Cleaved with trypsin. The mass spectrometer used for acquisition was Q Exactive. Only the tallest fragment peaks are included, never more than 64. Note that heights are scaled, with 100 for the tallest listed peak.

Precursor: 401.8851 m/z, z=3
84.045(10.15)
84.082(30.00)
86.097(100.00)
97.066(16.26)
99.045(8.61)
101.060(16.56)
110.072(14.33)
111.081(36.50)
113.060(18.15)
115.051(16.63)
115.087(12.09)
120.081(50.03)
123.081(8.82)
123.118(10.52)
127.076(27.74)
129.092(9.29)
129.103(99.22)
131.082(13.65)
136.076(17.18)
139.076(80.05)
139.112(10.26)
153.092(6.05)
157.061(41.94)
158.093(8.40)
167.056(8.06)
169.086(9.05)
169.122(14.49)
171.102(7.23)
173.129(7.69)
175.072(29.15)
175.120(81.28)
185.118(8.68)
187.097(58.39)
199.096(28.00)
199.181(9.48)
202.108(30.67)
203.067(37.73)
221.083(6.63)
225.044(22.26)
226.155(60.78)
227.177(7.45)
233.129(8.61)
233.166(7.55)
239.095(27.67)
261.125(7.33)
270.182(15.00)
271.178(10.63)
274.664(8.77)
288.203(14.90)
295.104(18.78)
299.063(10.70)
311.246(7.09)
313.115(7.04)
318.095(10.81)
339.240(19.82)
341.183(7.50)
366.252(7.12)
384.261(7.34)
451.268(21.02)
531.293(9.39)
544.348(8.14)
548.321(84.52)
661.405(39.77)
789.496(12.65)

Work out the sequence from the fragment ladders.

Precursor m/z 401.8851 at 3+ works out to 1202.633 Da neutral mass.

Start at 19.018 (water plus a proton) and follow the y series from the C-terminus:
y1 175.120: +156.102 = R
y2 288.203: +113.083 = L/I
y3 451.268: +163.065 = Y
y4 548.321: +97.053 = P
y5 661.405: +113.084 = L/I
y6 789.496: +128.091 = K
MH+ minus the last y ion: 414.14 = a gap, left open

b series (read from the N-terminus; start 1.007, a proton):
b2 203.067: +202.060 = a mass that would fit A + M, or C + V, or D + S
b3 318.095: +115.028 = D

Between the cleavages of b 318.095 and y 789.496, by the precursor mass: 97.06 = P

Partial sequence: <gap 202.060>DPKLPYLR. I and L are not distinguished.

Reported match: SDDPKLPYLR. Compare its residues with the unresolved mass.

SD accounts for the 202.060 gap (calc. 202.059).
Calculated mass 1202.630 Da; observed 1202.633 Da.

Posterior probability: 0.99
Peak labels: 175.120 = y1 | 288.203 = y2 | 451.268 = y3 | 548.321 = y4 | 274.664 = y4^2 | 661.405 = y5 | 789.496 = y6 | 203.067 = b2 | 318.095 = b3 | 158.093 = y1-NH3 | 271.178 = y2-NH3 | 531.293 = y4-NH3 | 175.072 = a2 | 339.240 = PKL internal | 341.183 = DPK internal | 84.082 = K-NH3 immonium | 86.097 = L/I immonium | 136.076 = Y immonium